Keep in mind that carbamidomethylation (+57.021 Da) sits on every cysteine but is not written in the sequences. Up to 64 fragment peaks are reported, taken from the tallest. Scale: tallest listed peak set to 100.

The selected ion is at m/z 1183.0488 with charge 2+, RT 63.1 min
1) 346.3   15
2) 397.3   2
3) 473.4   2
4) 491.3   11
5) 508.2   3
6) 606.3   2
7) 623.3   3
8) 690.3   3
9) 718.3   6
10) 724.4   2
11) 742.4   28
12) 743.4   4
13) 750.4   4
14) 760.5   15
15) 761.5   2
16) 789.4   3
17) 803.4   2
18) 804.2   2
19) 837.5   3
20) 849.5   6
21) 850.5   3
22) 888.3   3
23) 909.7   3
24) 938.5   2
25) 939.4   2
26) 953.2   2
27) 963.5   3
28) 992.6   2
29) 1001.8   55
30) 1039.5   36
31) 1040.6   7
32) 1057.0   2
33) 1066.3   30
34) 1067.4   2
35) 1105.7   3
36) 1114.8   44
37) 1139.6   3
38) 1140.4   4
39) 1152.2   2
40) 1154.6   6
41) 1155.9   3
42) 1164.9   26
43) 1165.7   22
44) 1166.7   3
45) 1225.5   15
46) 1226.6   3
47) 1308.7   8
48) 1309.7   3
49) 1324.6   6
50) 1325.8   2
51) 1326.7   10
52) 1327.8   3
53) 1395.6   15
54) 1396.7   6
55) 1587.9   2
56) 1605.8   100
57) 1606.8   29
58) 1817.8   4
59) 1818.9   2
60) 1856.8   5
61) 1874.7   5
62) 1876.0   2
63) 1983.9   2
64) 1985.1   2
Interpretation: HPEPSPDPIAVADTTSGSDQSTR, very high
Modifications: none
Matched intensity: 81%
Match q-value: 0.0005
From protein: Copper transport protein CTR1 (CTR1, P49573)
Organism: Saccharomyces cerevisiae
Order not fixed by the main ion series: P4-S5, P6-D7, P8-I9, G17-S18, Q20-R23
Peak assignments: {"346.3": "b3-18 or y3-17", "491.3": "y4", "606.3": "y5", "742.4": "b7-18", "743.4": "b7-18 isotope", "750.4": "y7", "760.5": "b7", "761.5": "b7 isotope", "837.5": "y8", "909.7": "y18^2+", "938.5": "y9", "992.6": "y20-18^2+", "1001.8": "y20^2+", "1039.5": "y10", "1040.6": "y10 isotope", "1066.3": "y21^2+", "1105.7": "y22-18^2+", "1114.8": "y22^2+", "1154.6": "y11", "1225.5": "y12", "1226.6": "y12 isotope", "1308.7": "b13-18", "1324.6": "y13", "1325.8": "y13 isotope", "1326.7": "b13", "1327.8": "b13 isotope", "1395.6": "y14", "1396.7": "y14 isotope", "1605.8": "y16", "1606.8": "y16 isotope", "1817.8": "y18", "1818.9": "y18 isotope", "1856.8": "b19-18", "1874.7": "b19", "1983.9": "y20-18", "1985.1": "y20-18 isotope"}

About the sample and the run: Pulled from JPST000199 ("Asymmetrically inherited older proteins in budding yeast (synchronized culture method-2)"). The sample derives from Saccharomyces cerevisiae. Conditions of this sample: run type: fraction series; material: daughter cells; time: one synchronized cell cycle from virgin G1 cells; fraction: 3. The peptides come from proteins digested with trypsin. Measurements were performed with LTQ Orbitrap as the instrument. Low-resolution MS/MS; allow 0.5 m/z on fragment masses.